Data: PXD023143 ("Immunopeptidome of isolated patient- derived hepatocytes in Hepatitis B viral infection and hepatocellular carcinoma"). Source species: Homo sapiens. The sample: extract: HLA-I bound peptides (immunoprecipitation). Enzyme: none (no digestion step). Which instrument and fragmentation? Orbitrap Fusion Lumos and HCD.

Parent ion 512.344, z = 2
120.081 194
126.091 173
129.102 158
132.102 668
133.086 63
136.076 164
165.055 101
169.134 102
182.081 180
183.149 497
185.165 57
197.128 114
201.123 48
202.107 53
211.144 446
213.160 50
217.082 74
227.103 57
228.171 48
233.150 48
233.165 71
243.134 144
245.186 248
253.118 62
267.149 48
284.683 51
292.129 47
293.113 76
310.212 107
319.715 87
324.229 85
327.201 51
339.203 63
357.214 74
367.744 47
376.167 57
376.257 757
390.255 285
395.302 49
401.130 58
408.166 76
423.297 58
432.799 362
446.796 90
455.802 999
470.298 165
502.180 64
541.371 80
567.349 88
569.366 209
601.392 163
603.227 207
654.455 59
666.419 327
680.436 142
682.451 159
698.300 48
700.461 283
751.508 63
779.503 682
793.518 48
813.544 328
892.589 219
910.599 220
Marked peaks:
y_8 2+ 455.802
b_7 779.503
y_1 132.102
a_2 183.149
b_2 211.144
y_7 813.544
PLVKEV internal 666.419
b_7 2+ 390.255
y_6 700.461
y_2 245.186
y_8 910.599
b_8 892.589
LVKE internal 470.298
y_5 601.392
y_6-H2O 682.451
b_6 680.436
PLV internal 310.212
b_8 2+ 446.796
PLVKE internal 567.349
b_3 324.229
VKE internal 357.214
VKE-H2O internal 339.203
a_7 751.508
b_4 423.297
LV-CO internal 185.165
LV internal 213.160
a_4 395.302
VK internal 228.171
Putative IDs:
  LPLVKEVLL, probability 0.99
PTMs: none
Elemental formula: C50H90N10O12
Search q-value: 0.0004
Organism: Homo sapiens
Precursor neutral mass: 1022.673 Da
Stretches of unproven order: K5-E6